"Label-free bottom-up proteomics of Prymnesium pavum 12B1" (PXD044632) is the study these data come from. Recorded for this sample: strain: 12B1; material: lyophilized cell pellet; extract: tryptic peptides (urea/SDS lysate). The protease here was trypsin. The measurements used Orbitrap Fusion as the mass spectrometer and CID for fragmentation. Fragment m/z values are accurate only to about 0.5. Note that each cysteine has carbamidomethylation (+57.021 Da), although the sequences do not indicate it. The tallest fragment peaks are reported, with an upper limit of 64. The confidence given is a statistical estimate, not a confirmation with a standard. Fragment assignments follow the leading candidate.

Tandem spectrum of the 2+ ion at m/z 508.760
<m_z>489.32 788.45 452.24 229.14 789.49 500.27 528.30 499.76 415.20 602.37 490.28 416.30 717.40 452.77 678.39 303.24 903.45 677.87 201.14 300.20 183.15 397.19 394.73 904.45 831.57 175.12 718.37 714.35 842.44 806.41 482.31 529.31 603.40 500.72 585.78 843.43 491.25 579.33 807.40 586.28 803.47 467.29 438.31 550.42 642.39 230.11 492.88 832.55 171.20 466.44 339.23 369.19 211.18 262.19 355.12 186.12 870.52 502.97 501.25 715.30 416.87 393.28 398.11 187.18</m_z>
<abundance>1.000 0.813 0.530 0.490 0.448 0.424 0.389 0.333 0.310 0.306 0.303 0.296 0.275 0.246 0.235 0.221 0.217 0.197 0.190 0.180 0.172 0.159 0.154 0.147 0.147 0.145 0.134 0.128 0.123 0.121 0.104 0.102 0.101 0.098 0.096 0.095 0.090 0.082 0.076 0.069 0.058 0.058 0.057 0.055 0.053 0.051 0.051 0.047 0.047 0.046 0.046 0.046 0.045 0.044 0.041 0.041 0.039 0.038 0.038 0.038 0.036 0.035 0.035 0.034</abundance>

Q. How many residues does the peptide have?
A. 8 residues long.

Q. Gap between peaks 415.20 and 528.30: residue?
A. Observed 113.10, residue mass 113.08, matched to leucine or isoleucine (L/I).

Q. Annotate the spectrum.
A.
175.12	y1
201.14	a2
211.18	b2-H2O
229.14	b2
300.20	b3
303.24	y2
394.73	y6^2
397.19	b4-H2O
398.11	b4-H2O M+1
415.20	b4
452.24	y7^2
489.32	y3
490.28	y3 M+1
499.76	precursor-H2O^2
528.30	b5
529.31	b5 M+1
602.37	y4
603.40	y4 M+1
714.35	b6
715.30	b6 M+1
717.40	y5
718.37	y5 M+1
788.45	y6
789.49	y6 M+1
842.44	b7
903.45	y7
904.45	y7 M+1

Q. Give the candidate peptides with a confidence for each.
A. {"LDADIWQR": 0.99}

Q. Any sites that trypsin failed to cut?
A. No missed sites.